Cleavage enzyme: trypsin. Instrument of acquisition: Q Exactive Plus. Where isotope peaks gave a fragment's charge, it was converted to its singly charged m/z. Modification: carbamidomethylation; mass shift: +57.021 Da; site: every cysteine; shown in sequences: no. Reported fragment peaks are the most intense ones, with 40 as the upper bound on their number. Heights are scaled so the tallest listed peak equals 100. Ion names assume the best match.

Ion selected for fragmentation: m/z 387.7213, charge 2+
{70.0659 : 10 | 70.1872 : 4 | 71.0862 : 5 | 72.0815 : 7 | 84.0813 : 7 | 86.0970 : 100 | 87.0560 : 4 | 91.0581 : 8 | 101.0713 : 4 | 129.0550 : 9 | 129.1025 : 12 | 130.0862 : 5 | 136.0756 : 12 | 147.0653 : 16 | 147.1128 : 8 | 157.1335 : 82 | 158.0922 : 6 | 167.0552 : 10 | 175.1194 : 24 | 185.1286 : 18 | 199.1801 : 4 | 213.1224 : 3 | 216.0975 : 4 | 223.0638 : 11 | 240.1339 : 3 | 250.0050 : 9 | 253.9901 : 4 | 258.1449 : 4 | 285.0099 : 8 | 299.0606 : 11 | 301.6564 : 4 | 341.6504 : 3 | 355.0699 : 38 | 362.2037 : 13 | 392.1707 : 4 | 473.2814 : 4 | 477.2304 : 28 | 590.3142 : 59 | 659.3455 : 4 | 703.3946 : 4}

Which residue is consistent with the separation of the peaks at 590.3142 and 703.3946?
The gap equals 113.0804 and corresponds to leucine or isoleucine (L/I), which has a residue mass of 113.0841.

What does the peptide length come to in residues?
The peptide is 7 residues long.

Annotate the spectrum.
y1 at 147.1128, y3 at 362.2037, y4 at 477.2304, y5 at 590.3142, y6 at 703.3946, b2 at 185.1286, y1-18 at 129.1025, y1-17 at 130.0862, y2-17 at 258.1449, a2 at 157.1335, int SQ at 216.0975, immonium K-17 at 84.0813, immonium L/I at 86.0970, immonium Q at 101.0713

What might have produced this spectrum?
1) ALIDSQK: 0.99

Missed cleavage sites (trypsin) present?
Zero.

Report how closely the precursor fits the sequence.
The theoretical value, m/z 387.7214, yields a relative error of -0.3 ppm.

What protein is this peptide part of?
Amino acid/amide ABC transporter substrate-binding protein, HAAT family (SAMN05444388_105126, A0A1M5NUA1), residues 563 to 569.

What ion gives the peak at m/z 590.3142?
At m/z 590.3142 the ion is y5, which denotes the last 5 residues (IDSQK), charge 1+.